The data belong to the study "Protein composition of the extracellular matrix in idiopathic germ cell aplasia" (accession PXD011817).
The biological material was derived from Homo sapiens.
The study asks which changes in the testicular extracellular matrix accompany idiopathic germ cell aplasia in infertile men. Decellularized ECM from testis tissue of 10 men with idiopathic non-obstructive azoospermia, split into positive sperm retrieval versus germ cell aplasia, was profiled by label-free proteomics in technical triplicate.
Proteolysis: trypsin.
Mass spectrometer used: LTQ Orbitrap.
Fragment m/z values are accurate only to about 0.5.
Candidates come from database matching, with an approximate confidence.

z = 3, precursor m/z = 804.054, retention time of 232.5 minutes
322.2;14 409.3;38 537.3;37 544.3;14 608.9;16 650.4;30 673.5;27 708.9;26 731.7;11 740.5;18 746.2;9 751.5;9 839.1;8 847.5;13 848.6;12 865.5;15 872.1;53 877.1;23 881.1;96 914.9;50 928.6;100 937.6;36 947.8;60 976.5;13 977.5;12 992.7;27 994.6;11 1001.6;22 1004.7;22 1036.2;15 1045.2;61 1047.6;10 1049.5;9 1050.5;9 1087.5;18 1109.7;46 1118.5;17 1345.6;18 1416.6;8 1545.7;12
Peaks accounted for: 322.2 y2, 409.3 y3, 537.3 y4, 650.4 y5, 751.5 y6, 865.5 y7, 994.6 y8, 740.5 y12++, 1087.5 b8, 544.3 b8++, 608.9 b9++, 1345.6 b10, 673.5 b10++, 1416.6 b11, 708.9 b11++, 1545.7 b12, 881.1 b14++, 937.6 b15++, 1001.6 b16++, 1045.2 b17++, 1118.5 b18++, 847.5 y7-H2O, 976.5 y8-H2O, 1047.6 y9-H2O, 872.1 b14-H2O++, 928.6 b15-H2O++, 992.7 b16-H2O++, 1036.2 b17-H2O++, 1109.7 b18-H2O++
Sequence: (+43.01)-LQEEM(+15.99)LQREEAENTLQSFR (fair, 80%)